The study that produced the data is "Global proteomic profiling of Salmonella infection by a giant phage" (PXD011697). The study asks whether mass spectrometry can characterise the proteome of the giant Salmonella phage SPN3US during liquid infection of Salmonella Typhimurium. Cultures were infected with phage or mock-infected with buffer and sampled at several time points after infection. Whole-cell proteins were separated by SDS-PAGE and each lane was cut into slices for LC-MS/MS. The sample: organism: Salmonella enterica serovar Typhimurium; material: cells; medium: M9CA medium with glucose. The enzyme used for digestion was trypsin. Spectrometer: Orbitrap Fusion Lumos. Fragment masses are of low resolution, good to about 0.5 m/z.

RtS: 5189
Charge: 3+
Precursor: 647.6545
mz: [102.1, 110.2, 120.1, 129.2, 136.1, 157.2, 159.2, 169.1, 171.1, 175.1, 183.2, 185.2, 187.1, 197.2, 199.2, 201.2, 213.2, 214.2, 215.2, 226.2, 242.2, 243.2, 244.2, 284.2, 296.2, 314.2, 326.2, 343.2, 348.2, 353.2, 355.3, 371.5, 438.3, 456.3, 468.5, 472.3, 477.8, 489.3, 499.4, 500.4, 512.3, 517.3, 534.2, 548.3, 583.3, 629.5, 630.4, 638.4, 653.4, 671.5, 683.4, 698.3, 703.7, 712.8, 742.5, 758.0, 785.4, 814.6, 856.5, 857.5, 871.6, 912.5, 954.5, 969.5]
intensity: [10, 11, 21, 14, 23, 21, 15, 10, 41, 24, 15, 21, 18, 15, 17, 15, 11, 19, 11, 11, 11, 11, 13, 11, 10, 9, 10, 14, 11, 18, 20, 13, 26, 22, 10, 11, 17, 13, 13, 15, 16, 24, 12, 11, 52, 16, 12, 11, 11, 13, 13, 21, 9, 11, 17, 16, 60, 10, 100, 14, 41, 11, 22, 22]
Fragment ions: y1+ +R = 175.1; y2++ +W[Trp->Kynurenin] = 183.2; y3+ +F = 512.3; y4+ +A = 583.3; y5+ +D = 698.3; y6+ +S = 785.4; y7+ +A = 856.5; y8+ +I = 969.5; y13++ = 712.8; b2+ +QI = 242.2; b5+ +AGF = 517.3; b7+ +PG = 671.5; b8+ +A = 742.5; b9+ +E = 871.6; y2-NH3+ = 348.2; b3-NH3+ = 296.2; b4-NH3+ = 353.2; b7-H2O+ = 653.4; b10-H2O+ = 954.5; a2+ = 214.2; a5+ = 489.3; y1-H2O+ or b3++ = 157.2; immonium F = 120.1; y7+ isotope = 857.5
Peptide candidates:
- QIAGFPGAETIASDAFW[Trp->Kynurenin]R 0.90
Molecular formula: C88H129N23O27
Precursor mass error: -0.6 ppm
Intensity explained: 50%
Bonds covered: 13 of 17
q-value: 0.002
Stretches of unproven order: Q1-I2, A3-F5, P6-G7